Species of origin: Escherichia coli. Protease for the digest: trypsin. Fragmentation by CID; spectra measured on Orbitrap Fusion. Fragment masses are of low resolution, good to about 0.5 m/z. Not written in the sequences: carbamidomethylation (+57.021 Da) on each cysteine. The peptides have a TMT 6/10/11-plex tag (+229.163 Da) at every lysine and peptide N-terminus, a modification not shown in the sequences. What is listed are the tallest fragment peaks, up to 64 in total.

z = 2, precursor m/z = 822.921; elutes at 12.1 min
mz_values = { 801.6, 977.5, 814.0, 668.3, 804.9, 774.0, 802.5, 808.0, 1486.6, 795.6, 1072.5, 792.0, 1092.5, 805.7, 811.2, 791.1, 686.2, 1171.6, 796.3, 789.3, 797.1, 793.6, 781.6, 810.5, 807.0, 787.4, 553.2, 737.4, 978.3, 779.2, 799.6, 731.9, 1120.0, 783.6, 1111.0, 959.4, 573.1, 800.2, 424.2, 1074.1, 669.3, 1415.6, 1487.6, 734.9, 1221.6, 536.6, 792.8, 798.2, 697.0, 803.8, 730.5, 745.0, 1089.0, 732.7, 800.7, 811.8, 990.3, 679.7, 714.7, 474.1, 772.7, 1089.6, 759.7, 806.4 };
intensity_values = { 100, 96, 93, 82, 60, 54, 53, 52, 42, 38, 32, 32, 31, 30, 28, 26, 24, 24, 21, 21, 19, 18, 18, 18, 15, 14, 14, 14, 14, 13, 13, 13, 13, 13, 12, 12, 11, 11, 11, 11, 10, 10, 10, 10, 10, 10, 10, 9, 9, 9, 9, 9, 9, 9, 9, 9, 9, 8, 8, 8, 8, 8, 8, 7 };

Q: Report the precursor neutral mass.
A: Neutral mass = 2 × (m/z − 1.00728) = 1643.827 Da.

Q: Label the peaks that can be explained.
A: 977.5 is y8; 814.0 is precursor-H2O 2+; 668.3 is b4; 1072.5 is b7; 1092.5 is y9; 686.2 is y6; 1171.6 is b8; 553.2 is b3; 978.3 is y8 isotope; 959.4 is b6; 573.1 is y5; 424.2 is b2; 1221.6 is y10; 679.7 is y11 2+; 474.1 is y4

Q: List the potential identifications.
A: GHEDYQIVGNQR (99%)

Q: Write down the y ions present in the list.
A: y4, y5, y6, y8, y9, y10 and y11.